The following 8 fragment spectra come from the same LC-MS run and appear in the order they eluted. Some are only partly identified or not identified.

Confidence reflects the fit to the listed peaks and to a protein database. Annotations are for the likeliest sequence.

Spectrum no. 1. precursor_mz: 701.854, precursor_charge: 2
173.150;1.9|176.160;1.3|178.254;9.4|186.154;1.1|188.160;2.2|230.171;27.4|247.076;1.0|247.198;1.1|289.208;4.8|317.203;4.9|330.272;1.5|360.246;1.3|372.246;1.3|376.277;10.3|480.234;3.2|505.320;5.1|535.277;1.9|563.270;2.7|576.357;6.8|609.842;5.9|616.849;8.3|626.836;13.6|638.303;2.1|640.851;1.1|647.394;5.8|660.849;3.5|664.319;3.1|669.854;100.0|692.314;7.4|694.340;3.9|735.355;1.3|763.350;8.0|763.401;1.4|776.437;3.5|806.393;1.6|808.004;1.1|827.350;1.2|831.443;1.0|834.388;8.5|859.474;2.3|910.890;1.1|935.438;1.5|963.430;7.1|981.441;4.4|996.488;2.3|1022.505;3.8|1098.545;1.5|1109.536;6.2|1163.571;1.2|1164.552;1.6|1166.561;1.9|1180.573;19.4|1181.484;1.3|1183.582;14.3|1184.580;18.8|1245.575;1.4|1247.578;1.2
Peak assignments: [(376.277, "y1 +K[+229.1629]"), (505.320, "y2 +E"), (576.357, "y3 +A"), (647.394, "y4 +A"), (776.437, "y5 +E"), (317.203, "b1 +[+229.1629]-S"), (480.234, "b2 +M[+31.9898]"), (827.350, "b5 +M[+15.9949]EA"), (859.474, "y6-CH4SO"), (1022.505, "y7-CH4SO"), (563.270, "b3-CH4SO"), (692.314, "b4-CH4SO"), (763.350, "b5-CH4SO"), (834.388, "b6-CH4SO"), (963.430, "b7-CH4SO"), (289.208, "a1"), (669.854, "parent-CH4SO^2"), (230.171, "cleaved tag")]
Putative peptide: [+229.1629]-SM[+31.9898]M[+15.9949]EAAEK[+229.1629] (toss-up, 40%); or something else (toss-up, 60%)
Measured neutral mass: 1401.693 Da

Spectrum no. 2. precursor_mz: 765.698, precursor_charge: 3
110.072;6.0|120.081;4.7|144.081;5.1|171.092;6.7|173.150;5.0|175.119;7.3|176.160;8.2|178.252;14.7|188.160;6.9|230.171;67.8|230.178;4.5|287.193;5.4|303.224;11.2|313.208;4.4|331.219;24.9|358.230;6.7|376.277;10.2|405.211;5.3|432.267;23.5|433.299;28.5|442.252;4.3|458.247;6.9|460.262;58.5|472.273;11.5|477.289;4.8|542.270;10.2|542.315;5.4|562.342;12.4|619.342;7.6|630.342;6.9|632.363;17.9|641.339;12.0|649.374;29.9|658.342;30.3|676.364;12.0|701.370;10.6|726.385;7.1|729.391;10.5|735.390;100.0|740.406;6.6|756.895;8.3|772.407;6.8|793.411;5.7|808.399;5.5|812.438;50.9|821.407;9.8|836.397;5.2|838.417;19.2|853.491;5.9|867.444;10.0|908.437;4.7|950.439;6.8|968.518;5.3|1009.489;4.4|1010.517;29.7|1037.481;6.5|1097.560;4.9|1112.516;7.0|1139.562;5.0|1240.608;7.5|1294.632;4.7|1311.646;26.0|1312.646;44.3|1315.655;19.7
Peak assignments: [(175.119, "y1 +R"), (405.211, "y3 +TE"), (542.270, "y4 +H"), (641.339, "y5 +V"), (740.406, "y6 +V"), (853.491, "y7 +I"), (968.518, "y8 +D"), (1097.560, "y9 +E"), (358.230, "b1 +[+229.1629]-Q"), (472.273, "b2 +N"), (619.342, "b3 +F"), (676.364, "b4 +G"), (836.397, "b5 +C[+57.0215]"), (950.439, "b6 +N"), (808.399, "a5"), (110.072, "imm. H"), (120.081, "imm. F"), (230.171, "cleaved tag")]
Putative peptide: [+229.1629]-QNFGC[+57.0215]NTM[+15.9949]EDIVVHTER (near certain, 99%)
Mods: a TMT 6/10/11-plex tag on the N-terminus, carbamidomethylation on C5 and oxidation on M8; Backbone bonds with an ion: 14 of 16; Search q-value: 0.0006; Measured neutral mass: 2294.072 Da; Residues whose order the peaks leave open: T7-M8, T15-E16

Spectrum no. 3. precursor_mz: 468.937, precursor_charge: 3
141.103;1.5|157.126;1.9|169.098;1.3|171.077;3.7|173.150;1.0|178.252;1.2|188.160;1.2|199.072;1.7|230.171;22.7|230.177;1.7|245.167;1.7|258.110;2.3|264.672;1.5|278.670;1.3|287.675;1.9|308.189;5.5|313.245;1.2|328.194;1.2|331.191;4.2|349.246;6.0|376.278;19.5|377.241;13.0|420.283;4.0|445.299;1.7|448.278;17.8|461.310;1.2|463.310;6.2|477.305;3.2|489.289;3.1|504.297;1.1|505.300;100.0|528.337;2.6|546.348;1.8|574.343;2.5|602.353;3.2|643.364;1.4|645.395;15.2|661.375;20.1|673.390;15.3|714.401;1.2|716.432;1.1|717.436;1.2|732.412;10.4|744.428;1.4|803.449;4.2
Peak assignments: [(376.278, "y1 +K[+229.1629]"), (463.310, "y2 +S"), (546.348, "y3 +T[-18.0106]"), (661.375, "y4 +D"), (331.191, "y4^2"), (732.412, "y5 +A"), (803.449, "y6 +A"), (377.241, "b1 +[+229.1629]-F"), (448.278, "b2 +A"), (505.300, "b3 +G"), (602.353, "b4 +P"), (673.390, "b5 +A"), (744.428, "b6 +A"), (445.299, "y2-H2O"), (528.337, "y3-H2O"), (264.672, "y3-H2O^2"), (643.364, "y4-H2O"), (714.401, "y5-H2O"), (349.246, "a1"), (420.283, "a2"), (477.305, "a3"), (645.395, "a5"), (716.432, "a6"), (141.103, "int. PA-CO"), (169.098, "int. PA"), (171.077, "int. T[-18.0106]S"), (199.072, "int. DT[-18.0106]"), (258.110, "int. AAD"), (230.171, "cleaved tag")]
Putative peptide: [+229.1629]-FAGPAADT[-18.0106]SK[+229.1629] (very likely, 85%); or something else (long shot, 15%)
Mods: a TMT 6/10/11-plex tag on the N-terminus, dehydration on T8 and a TMT 6/10/11-plex tag on K10; Backbone bonds with an ion: 9 of 9; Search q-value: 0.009; Measured neutral mass: 1403.789 Da; Residues whose order the peaks leave open: none

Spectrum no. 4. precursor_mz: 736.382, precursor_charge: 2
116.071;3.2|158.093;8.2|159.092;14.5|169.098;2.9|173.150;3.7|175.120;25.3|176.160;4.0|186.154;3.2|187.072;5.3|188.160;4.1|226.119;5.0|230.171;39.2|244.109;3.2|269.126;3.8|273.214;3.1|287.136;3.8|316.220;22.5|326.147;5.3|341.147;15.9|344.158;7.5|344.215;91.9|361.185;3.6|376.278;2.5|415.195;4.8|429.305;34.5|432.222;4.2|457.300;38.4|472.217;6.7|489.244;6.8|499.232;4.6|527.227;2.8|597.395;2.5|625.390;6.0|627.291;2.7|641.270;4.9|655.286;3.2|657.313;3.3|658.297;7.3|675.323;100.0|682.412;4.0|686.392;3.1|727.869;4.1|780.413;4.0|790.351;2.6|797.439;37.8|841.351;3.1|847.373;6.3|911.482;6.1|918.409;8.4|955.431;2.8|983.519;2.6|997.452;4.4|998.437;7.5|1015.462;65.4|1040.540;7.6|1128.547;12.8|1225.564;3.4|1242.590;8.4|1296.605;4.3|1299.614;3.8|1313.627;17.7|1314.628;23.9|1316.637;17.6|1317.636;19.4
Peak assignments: [(175.120, "y1 +R"), (361.185, "y3 +GE"), (432.222, "y4 +A"), (489.244, "y5 +G"), (675.323, "y6 +W"), (790.351, "y7 +D"), (847.373, "y8 +G"), (918.409, "y9 +A"), (1015.462, "y10 +P"), (1128.547, "y11 +L"), (344.215, "b1 +[+229.1629]-N"), (457.300, "b2 +L"), (625.390, "b4 +PA"), (682.412, "b5 +G"), (797.439, "b6 +D"), (983.519, "b7 +W"), (1040.540, "b8 +G"), (158.093, "y1-NH3"), (287.136, "y2-NH3"), (344.158, "y3-NH3"), (415.195, "y4-NH3"), (472.217, "y5-NH3"), (657.313, "y6-H2O"), (658.297, "y6-NH3"), (997.452, "y10-H2O"), (998.437, "y10-NH3"), (499.232, "y10-H2O^2"), (780.413, "b6-NH3"), (316.220, "a1"), (429.305, "a2"), (597.395, "a4"), (727.869, "parent-NH3^2"), (169.098, "int. PA"), (187.072, "int. GE"), (226.119, "int. PAG"), (244.109, "int. WG"), (341.147, "int. PAGD"), (527.227, "int. PAGDW"), (159.092, "imm. W"), (230.171, "cleaved tag")]
Putative peptide: [+229.1629]-NLPAGDWGAGER (near certain, 99%)
Mods: a TMT 6/10/11-plex tag on the N-terminus; Backbone bonds with an ion: 10 of 11; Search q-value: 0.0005; Measured neutral mass: 1470.749 Da; Residues whose order the peaks leave open: G10-E11

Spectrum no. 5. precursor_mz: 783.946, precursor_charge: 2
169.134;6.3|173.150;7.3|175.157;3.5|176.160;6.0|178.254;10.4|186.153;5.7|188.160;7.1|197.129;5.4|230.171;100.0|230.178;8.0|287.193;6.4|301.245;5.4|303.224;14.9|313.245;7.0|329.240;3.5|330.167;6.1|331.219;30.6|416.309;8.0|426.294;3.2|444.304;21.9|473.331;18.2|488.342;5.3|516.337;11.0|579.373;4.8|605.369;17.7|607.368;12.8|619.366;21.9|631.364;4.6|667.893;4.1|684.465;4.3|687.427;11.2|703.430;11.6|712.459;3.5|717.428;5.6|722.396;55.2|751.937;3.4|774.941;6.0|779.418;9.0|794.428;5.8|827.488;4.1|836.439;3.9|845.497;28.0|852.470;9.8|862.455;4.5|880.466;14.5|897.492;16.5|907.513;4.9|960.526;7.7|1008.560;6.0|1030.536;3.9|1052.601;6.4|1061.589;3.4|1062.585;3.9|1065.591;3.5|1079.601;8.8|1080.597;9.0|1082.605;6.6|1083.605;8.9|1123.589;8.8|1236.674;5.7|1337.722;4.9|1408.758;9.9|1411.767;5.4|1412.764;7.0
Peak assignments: [(1123.589, "y7"), (1236.674, "y8 +I"), (331.219, "b1 +[+229.1629]-T"), (444.304, "b2 +I"), (426.294, "b2-H2O"), (303.224, "a1"), (416.309, "a2"), (473.331, "a3"), (774.941, "parent-H2O^2"), (230.171, "cleaved tag")]
Putative peptide: [+229.1629]-TIGLEEW[+3.9949]EK[+229.1629] (long shot, 30%); or something else (likely, 70%)
Measured neutral mass: 1565.877 Da

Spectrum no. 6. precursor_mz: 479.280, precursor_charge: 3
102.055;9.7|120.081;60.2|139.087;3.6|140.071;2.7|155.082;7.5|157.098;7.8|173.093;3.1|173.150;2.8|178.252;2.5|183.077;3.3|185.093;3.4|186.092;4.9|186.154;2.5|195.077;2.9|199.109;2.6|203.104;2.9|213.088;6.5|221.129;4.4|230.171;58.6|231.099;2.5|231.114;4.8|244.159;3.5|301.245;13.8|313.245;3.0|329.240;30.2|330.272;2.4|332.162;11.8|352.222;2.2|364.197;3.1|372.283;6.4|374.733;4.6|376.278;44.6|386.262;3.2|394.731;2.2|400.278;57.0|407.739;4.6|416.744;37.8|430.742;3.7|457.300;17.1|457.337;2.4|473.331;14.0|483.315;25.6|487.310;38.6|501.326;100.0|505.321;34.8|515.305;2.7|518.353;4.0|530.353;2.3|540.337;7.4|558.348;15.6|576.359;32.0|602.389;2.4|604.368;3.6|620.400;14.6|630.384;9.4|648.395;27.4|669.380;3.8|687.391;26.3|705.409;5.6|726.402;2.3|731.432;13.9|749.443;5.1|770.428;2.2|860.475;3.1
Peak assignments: [(376.278, "y1 +K[+229.1629]"), (505.321, "y2 +E"), (576.359, "y3 +A"), (687.391, "y4 +E[-18.0106]"), (329.240, "b1 +[+229.1629]-V"), (400.278, "b2 +A"), (501.326, "b3 +T"), (648.395, "b4 +F"), (749.443, "b5 +T"), (860.475, "b6 +E[-18.0106]"), (487.310, "y2-H2O"), (244.159, "y2-H2O^2"), (558.348, "y3-H2O"), (669.380, "y4-H2O"), (770.428, "y5-H2O"), (483.315, "b3-H2O"), (630.384, "b4-H2O"), (731.432, "b5-H2O"), (301.245, "a1"), (372.283, "a2"), (473.331, "a3"), (620.400, "a4"), (155.082, "int. E[-18.0106]A-CO"), (173.093, "int. AT"), (183.077, "int. E[-18.0106]A"), (185.093, "int. TE[-18.0106]-CO"), (195.077, "int. TE[-18.0106]-H2O"), (213.088, "int. TE[-18.0106]"), (102.055, "imm. E"), (120.081, "imm. F"), (230.171, "cleaved tag")]
Putative peptide: [+229.1629]-VATFTE[-18.0106]AEK[+229.1629] (toss-up, 60%); or [+229.1629]-VATFTEAE[-18.0106]K[+229.1629] (long shot, 25%); or something else (long shot, 15%)
Measured neutral mass: 1434.818 Da

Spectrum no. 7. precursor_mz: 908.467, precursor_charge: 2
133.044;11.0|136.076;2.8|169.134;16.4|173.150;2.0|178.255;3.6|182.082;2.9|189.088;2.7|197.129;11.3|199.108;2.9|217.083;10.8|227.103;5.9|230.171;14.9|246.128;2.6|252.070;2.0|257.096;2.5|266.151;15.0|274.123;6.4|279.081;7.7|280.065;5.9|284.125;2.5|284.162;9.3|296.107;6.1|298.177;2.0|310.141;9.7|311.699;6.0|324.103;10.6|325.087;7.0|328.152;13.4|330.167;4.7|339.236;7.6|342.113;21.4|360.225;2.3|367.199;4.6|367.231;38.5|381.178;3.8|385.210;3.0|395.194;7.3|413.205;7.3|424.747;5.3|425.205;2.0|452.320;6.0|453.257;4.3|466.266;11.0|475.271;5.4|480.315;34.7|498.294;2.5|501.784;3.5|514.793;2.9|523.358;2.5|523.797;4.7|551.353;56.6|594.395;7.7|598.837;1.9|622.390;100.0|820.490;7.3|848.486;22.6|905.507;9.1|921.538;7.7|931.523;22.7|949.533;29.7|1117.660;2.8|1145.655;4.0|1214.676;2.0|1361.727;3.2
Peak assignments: [(182.082, "y1 +Y"), (342.113, "y2 +C[+57.0215]"), (367.231, "b1 +[+229.1629]-H"), (480.315, "b2 +I"), (551.353, "b3 +A"), (622.390, "b4 +A"), (848.486, "b6 +PE"), (949.533, "b7 +T"), (475.271, "b7^2"), (523.797, "b8^2 +P"), (1145.655, "b9 +V"), (1361.727, "b11 +SE"), (324.103, "y2-H2O"), (931.523, "b7-H2O"), (466.266, "b7-H2O^2"), (514.793, "b8-H2O^2"), (1214.676, "b10-H2O"), (339.236, "a1"), (452.320, "a2"), (523.358, "a3"), (594.395, "a4"), (820.490, "a6"), (921.538, "a7"), (1117.660, "a9"), (169.134, "int. PV-CO"), (189.088, "int. SE-CO"), (197.129, "int. PV"), (199.108, "int. TP"), (217.083, "int. SE"), (227.103, "int. PE"), (246.128, "int. LC[+57.0215]-CO"), (266.151, "int. PVS-H2O"), (274.123, "int. LC[+57.0215]"), (284.162, "int. PVS"), (298.177, "int. TPV"), (310.141, "int. PET-H2O"), (328.152, "int. PET"), (330.167, "int. SEL"), (385.210, "int. TPVS"), (413.205, "int. PVSE"), (425.205, "int. PETP"), (133.044, "imm. C(cam)"), (136.076, "imm. Y"), (230.171, "cleaved tag")]
Putative peptide: [+229.1629]-HIAAPETPVSELC[+57.0215]Y (near certain, 99%)
Mods: a TMT 6/10/11-plex tag on the N-terminus and carbamidomethylation on C13; Backbone bonds with an ion: 11 of 13; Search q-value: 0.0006; Measured neutral mass: 1814.919 Da; Residues whose order the peaks leave open: P5-E6, S10-E11

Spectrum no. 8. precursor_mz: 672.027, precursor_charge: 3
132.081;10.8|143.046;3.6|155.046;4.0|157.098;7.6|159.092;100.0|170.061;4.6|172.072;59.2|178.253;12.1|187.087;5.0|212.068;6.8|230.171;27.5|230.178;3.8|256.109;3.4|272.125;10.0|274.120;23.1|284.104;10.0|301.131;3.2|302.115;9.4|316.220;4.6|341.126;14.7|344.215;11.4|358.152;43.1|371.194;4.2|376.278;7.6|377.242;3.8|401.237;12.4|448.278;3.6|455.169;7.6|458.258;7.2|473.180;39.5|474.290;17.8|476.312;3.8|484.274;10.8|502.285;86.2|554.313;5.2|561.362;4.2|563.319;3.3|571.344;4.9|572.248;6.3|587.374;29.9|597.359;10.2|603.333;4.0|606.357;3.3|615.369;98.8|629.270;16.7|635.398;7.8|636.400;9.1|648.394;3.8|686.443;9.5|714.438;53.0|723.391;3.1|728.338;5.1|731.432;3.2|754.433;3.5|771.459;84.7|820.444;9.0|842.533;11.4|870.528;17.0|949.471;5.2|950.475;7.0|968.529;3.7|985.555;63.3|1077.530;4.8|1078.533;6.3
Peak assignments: [(376.278, "y1 +K[+229.1629]"), (723.391, "y3 +EW[+31.9898]"), (820.444, "y4 +P"), (377.242, "b1 +[+229.1629]-F"), (448.278, "b2 +A"), (561.362, "b3 +L"), (648.394, "b4 +S"), (731.432, "b5-H2O"), (159.092, "imm. W"), (230.171, "cleaved tag")]
Putative peptide: [+229.1629]-FALSTESSAAPEW[+31.9898]K[+229.1629] (toss-up, 40%); or something else (toss-up, 60%)
Measured neutral mass: 2013.059 Da

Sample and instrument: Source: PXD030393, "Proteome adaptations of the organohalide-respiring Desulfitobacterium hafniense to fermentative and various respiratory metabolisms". The biological material was derived from Desulfitobacterium hafniense DCB-2. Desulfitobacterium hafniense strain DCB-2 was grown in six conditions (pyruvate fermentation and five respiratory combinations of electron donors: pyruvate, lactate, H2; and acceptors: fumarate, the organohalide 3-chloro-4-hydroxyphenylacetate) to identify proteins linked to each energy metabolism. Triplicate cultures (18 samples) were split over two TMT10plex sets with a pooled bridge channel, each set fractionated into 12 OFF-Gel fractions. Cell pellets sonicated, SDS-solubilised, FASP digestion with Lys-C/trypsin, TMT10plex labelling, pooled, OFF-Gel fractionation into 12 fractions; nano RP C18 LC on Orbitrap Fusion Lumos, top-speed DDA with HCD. The sample: strain: DCB-2; material: cells; extract: OFF-Gel peptide fraction; fraction: 02. Digestion was done with trypsin. Spectra were acquired by HCD fragmentation; the instrument was Orbitrap Fusion Lumos.